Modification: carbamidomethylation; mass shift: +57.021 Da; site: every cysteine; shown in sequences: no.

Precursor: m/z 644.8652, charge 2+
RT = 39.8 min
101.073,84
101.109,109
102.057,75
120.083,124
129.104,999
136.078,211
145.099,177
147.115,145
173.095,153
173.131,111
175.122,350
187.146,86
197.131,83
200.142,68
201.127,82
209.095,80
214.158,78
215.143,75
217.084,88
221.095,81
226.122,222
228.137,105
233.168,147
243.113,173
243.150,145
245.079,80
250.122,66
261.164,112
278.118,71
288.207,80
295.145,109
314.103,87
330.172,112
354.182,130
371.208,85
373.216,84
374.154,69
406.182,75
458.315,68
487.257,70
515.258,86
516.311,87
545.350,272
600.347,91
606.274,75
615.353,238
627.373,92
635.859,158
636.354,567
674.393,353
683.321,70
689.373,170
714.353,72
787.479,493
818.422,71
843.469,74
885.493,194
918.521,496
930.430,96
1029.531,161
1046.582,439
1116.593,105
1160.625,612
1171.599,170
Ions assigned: 175.122 -> y1 +R, 288.207 -> y2 +I, 458.315 -> y4 +GL, 545.350 -> y5 +S, 674.393 -> y6 +E, 787.479 -> y7 +L, 918.521 -> y8 +M, 1046.582 -> y9 +Q, 1160.625 -> y10 +N, 243.150 -> b2 +KN, 371.208 -> b3 +Q, 226.122 -> b2-17, 354.182 -> b3-17, 101.109 -> a1, 635.859 -> precursor-18^2, 636.354 -> precursor-17^2, 217.084 -> int ES, 243.113 -> int NQ, 330.172 -> int LES, 374.154 -> int NQM, 101.073 -> imm. Q, 102.057 -> imm. E
Best match: KNQMLESGLIR, 99%
Calculated monoisotopic mass: 1287.6969 Da
Precursor error: +14.7 ppm
Intensity explained: 49%
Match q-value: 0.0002
From protein: Uncharacterized protein (CNY62_02905, A0A291BW23)
Residues: 923-933
Species: Brochothrix thermosphacta
Precursor neutral mass: 1287.716 Da

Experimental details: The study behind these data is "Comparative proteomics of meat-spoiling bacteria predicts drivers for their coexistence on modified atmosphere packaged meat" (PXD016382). Conditions of this sample: material: bacterial cells; medium: meat simulation medium; time: exponential growth phase. The protein sample was treated with trypsin for digestion. Fragment spectra were generated by HCD and measured on Q Exactive HF-X.